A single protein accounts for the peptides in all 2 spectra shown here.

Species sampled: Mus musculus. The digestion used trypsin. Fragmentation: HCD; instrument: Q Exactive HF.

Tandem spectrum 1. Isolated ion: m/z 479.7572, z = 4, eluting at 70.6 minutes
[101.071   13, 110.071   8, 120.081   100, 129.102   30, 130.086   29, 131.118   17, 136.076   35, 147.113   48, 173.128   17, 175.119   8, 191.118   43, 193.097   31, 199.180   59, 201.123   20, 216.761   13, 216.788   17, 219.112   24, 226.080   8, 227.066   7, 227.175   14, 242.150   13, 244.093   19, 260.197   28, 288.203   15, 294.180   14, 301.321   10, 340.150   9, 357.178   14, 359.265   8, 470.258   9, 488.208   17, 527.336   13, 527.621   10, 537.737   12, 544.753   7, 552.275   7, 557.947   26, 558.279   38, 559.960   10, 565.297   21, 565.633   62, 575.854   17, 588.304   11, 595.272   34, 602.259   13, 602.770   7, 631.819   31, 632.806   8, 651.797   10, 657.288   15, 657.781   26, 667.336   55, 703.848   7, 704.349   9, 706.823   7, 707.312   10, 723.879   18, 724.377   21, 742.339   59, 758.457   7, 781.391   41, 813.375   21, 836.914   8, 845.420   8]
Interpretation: ILQDIASGRHSFCEVLK
Probability correct: 99%
Assigned peaks:
[101.071   13 immonium Q, 110.071   8 immonium H, 120.081   100 immonium F, 129.102   30 y1-H2O, 130.086   29 y1-NH3, 131.118   17 ?, 136.076   35 ?, 147.113   48 y1, 173.128   17 ?, 175.119   8 ?, 191.118   43 ?, 193.097   31 ?, 199.180   59 a2, 201.123   20 ?, 216.761   13 ?, 216.788   17 ?, 219.112   24 ?, 226.080   8 ?, 227.066   7 ?, 227.175   14 b2, 242.150   13 ?, 244.093   19 ?, 260.197   28 y2, 288.203   15 ?, 294.180   14 ?, 301.321   10 ?, 340.150   9 ?, 357.178   14 internal LQD, 359.265   8 y3, 470.258   9 b4, 488.208   17 ?, 527.336   13 ?, 527.621   10 ?, 537.737   12 ?, 544.753   7 ?, 552.275   7 ?, 557.947   26 ?, 558.279   38 ?, 559.960   10 ?, 565.297   21 ?, 565.633   62 ?, 575.854   17 ?, 588.304   11 y10²⁺, 595.272   34 ?, 602.259   13 ?, 602.770   7 ?, 631.819   31 y11²⁺, 632.806   8 ?, 651.797   10 ?, 657.288   15 ?, 657.781   26 ?, 667.336   55 y12²⁺, 703.848   7 ?, 704.349   9 ?, 706.823   7 ?, 707.312   10 ?, 723.879   18 y13²⁺, 724.377   21 y13²⁺ iso1, 742.339   59 ?, 758.457   7 ?, 781.391   41 y14²⁺, 813.375   21 ?, 836.914   8 y15-NH3²⁺, 845.420   8 y15²⁺]

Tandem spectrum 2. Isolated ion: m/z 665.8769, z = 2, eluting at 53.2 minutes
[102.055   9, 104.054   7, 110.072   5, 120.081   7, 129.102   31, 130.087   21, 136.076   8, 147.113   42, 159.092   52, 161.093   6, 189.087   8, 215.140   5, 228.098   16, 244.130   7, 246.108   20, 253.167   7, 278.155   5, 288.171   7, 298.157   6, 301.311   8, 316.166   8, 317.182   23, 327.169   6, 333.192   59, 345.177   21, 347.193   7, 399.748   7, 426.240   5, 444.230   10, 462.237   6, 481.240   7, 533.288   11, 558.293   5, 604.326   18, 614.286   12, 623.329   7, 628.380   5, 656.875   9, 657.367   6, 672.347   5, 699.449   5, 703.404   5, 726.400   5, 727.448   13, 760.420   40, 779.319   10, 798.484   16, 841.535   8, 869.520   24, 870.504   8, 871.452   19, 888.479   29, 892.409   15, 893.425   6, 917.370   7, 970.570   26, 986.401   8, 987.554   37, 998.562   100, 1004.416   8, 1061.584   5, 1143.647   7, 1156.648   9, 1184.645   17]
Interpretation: IRVTTGVAAEWK
Probability correct: 99%
Assigned peaks:
[102.055   9 immonium E, 104.054   7 ?, 110.072   5 ?, 120.081   7 ?, 129.102   31 y1-H2O, 130.087   21 y1-NH3, 136.076   8 ?, 147.113   42 y1, 159.092   52 immonium W, 161.093   6 ?, 189.087   8 ?, 215.140   5 ?, 228.098   16 ?, 244.130   7 ?, 246.108   20 ?, 253.167   7 b2-NH3, 278.155   5 ?, 288.171   7 ?, 298.157   6 ?, 301.311   8 ?, 316.166   8 y2-NH3, 317.182   23 ?, 327.169   6 ?, 333.192   59 y2, 345.177   21 ?, 347.193   7 ?, 399.748   7 b8²⁺, 426.240   5 ?, 444.230   10 y3-H2O, 462.237   6 y3, 481.240   7 ?, 533.288   11 ?, 558.293   5 ?, 604.326   18 ?, 614.286   12 ?, 623.329   7 ?, 628.380   5 b6, 656.875   9 precursor-H2O²⁺, 657.367   6 precursor-NH3²⁺, 672.347   5 ?, 699.449   5 a7, 703.404   5 ?, 726.400   5 ?, 727.448   13 b7, 760.420   40 ?, 779.319   10 ?, 798.484   16 b8, 841.535   8 ?, 869.520   24 b9, 870.504   8 ?, 871.452   19 ?, 888.479   29 ?, 892.409   15 ?, 893.425   6 ?, 917.370   7 ?, 970.570   26 a10, 986.401   8 ?, 987.554   37 ?, 998.562   100 b10, 1004.416   8 ?, 1061.584   5 ?, 1143.647   7 ?, 1156.648   9 a11, 1184.645   17 b11]
Probable second peptide in the scan: TSGVVQGVASVAEK (2+), giving b2 189.087, b3 246.108, b4 345.177, y3 347.193, y7 703.404, y8 760.420, y9 888.479, y10 987.554, y12 1143.647

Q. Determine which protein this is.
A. NADH-ubiquinone oxidoreductase 75 kDa subunit, mitochondrial (Ndufs1, Q91VD9).

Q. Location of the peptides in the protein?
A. ILQDIASGRHSFCEVLK (451-467), IRVTTGVAAEWK (500-511).

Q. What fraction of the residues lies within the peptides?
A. Of 727 residues, they cover 29 (4%).